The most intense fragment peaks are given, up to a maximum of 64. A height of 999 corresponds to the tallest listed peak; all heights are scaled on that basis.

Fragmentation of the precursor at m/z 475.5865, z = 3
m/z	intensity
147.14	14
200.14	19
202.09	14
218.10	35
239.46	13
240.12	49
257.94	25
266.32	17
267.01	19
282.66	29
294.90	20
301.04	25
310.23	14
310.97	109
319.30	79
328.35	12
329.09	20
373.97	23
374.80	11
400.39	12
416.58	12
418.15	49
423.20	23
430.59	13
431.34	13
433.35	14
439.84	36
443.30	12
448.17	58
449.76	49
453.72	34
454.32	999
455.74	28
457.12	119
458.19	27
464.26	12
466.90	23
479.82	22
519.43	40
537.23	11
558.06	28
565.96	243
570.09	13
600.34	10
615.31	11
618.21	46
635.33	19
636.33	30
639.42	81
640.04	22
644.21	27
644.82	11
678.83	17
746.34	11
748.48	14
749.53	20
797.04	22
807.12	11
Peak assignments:
373.97	y7++
418.15	y4
423.20	y8++
453.72	b8++
466.90	b4
479.82	y9++
565.96	y11++
618.21	y6
639.42	y12++
Leading candidate: M[Oxidation]FGDIVKVTPSSK
Reliability: near certain
Other possibilities: none found
Modified residues: oxidation on M1
Monoisotopic mass: 1423.7381 Da
Mass error: -0.3 ppm
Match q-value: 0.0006
Protein's organism: Trichococcus patagoniensis

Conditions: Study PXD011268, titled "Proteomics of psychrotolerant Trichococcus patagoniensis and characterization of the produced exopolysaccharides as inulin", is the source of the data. The biological material was derived from Trichococcus patagoniensis. Experimental condition: strain: DSM 18806T; material: cells; treatment: growth at 30 °C; extract: French press lysate, in-gel tryptic digest; fraction: gel slice d. Protease for the digest: trypsin. Mass spectrometer LTQ Orbitrap, fragmentation CID. Low-resolution MS/MS; allow 0.5 m/z on fragment masses.